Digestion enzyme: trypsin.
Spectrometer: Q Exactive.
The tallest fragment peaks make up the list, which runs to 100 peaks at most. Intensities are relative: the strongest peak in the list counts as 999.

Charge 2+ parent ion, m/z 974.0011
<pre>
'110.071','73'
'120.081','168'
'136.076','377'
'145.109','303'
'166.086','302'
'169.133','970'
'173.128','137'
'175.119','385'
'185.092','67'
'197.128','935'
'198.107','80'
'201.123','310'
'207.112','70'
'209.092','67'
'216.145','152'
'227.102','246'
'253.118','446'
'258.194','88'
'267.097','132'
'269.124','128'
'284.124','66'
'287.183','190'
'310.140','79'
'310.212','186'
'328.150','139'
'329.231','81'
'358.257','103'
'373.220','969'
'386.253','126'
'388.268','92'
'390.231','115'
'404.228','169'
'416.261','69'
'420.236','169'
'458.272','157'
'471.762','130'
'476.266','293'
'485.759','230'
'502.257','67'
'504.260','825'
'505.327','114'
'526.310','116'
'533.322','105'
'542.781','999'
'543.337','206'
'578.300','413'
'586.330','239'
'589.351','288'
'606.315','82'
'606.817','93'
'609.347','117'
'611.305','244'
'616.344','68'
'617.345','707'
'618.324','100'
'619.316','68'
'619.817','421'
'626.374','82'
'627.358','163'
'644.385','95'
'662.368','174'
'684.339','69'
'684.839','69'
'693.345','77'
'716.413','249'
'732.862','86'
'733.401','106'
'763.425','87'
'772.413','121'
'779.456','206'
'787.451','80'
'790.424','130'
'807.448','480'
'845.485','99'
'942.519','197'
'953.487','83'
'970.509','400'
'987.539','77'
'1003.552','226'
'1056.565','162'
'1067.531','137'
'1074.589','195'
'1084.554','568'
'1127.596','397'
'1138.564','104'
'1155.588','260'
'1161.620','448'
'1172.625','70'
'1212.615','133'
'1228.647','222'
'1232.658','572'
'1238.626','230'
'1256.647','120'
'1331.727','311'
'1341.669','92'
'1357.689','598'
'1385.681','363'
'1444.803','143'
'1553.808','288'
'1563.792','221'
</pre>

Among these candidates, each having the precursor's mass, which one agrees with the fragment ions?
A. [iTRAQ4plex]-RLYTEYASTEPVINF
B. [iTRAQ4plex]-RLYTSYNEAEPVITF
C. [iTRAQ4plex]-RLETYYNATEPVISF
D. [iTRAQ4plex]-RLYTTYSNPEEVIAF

C, which is [iTRAQ4plex]-RLETYYNATEPVISF. The matched b and y ions number 3 for A, 1 for B, 13 for C and 3 for D.

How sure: 99%
Assignments:
* 542.781 = b7(2+)
* 1357.689 = a10
* 1084.554 = b7
* 807.448 = b5
* 253.118 = y2
* 619.817 = b9-18(2+)
* 578.300 = b8(2+)
* 970.509 = b6
* 1127.596 = a8
* 136.076 = Imm-Y
* 1385.681 = b10
* 145.109 = whole tag
* 166.086 = y1
* 1155.588 = b8
* 1238.626 = b9-18
* 1228.647 = a9
* 1563.792 = b12-18
* 543.337 = b3
* 779.456 = a5
* 942.519 = a6
* 310.212 = int. PVI
* 120.081 = Imm-F
* 627.358 = b4-17
* 1056.565 = a7
* 328.150 = int. TEP
* 1067.531 = b7-17
* 790.424 = b5-17
* 1256.647 = b9
* 526.310 = b3-17
* 1138.564 = b8-17
* 644.385 = b4
* 732.862 = b11-18(2+)
* 953.487 = b6-17
* 626.374 = b4-18
* 310.140 = int. TEP-18
* 693.345 = b10(2+)
* 684.839 = b10-18(2+)+i
* 684.339 = b10-18(2+)